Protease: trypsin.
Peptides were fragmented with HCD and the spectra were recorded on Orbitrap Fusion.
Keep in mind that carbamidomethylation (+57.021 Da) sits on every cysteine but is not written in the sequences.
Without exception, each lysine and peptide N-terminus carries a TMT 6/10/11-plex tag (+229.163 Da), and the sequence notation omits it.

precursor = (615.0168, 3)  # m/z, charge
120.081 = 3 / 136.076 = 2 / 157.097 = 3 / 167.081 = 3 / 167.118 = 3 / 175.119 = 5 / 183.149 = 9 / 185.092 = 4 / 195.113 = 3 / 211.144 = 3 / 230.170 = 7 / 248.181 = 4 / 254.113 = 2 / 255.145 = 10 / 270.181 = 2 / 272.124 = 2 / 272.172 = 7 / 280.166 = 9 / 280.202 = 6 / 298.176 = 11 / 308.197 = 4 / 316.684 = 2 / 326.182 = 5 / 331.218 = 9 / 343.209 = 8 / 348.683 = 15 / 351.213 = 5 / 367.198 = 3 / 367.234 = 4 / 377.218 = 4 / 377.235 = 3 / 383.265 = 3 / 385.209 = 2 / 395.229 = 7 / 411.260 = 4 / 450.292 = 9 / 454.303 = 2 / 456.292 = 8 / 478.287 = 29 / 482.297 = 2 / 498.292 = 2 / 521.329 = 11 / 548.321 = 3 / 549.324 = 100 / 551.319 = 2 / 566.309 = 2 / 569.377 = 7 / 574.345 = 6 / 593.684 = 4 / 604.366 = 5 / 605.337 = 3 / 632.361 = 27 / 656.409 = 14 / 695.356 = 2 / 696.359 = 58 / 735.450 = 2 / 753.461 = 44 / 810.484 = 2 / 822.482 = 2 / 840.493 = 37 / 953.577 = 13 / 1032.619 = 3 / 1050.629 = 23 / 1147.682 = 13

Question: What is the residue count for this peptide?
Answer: 15 residues long.

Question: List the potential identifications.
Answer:
1. TFAM[Oxidation]PPLSPSLIAPR (prob. 0.99)

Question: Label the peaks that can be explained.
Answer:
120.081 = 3 immonium F / 136.076 = 2 ? / 157.097 = 3 internal SP-28 / 167.081 = 3 internal SP-18 / 167.118 = 3 internal PP-28 / 175.119 = 5 y1 / 183.149 = 9 internal PL-28 / 185.092 = 4 internal SP / 195.113 = 3 internal PP / 211.144 = 3 internal PL / 230.170 = 7 intact tag / 248.181 = 4 ? / 254.113 = 2 internal SPS-18 / 255.145 = 10 y2-17 / 270.181 = 2 ? / 272.124 = 2 internal SPS / 272.172 = 7 y2 / 280.166 = 9 internal PLS-18 / 280.202 = 6 ? / 298.176 = 11 internal PLS / 308.197 = 4 internal PPL / 316.684 = 2 ? / 326.182 = 5 y3-17 / 331.218 = 9 b1 / 343.209 = 8 y3 / 348.683 = 15 ? / 351.213 = 5 ? / 367.198 = 3 ? / 367.234 = 4 ? / 377.218 = 4 ? / 377.235 = 3 y7^2 / 383.265 = 3 ? / 385.209 = 2 internal LSPS / 395.229 = 7 internal PPLS / 411.260 = 4 internal PSLI / 450.292 = 9 a2 / 454.303 = 2 ? / 456.292 = 8 y4 / 478.287 = 29 b2 / 482.297 = 2 internal PSLIA / 498.292 = 2 ? / 521.329 = 11 a3 / 548.321 = 3 ? / 549.324 = 100 b3 / 551.319 = 2 ? / 566.309 = 2 ? / 569.377 = 7 y5 / 574.345 = 6 y11^2 / 593.684 = 4 prec-64^3 / 604.366 = 5 ? / 605.337 = 3 ? / 632.361 = 27 b4-64 / 656.409 = 14 y6 / 695.356 = 2 ? / 696.359 = 58 b4 / 735.450 = 2 y7-18 / 753.461 = 44 y7 / 810.484 = 2 ? / 822.482 = 2 y8-18 / 840.493 = 37 y8 / 953.577 = 13 y9 / 1032.619 = 3 y10-18 / 1050.629 = 23 y10 / 1147.682 = 13 y11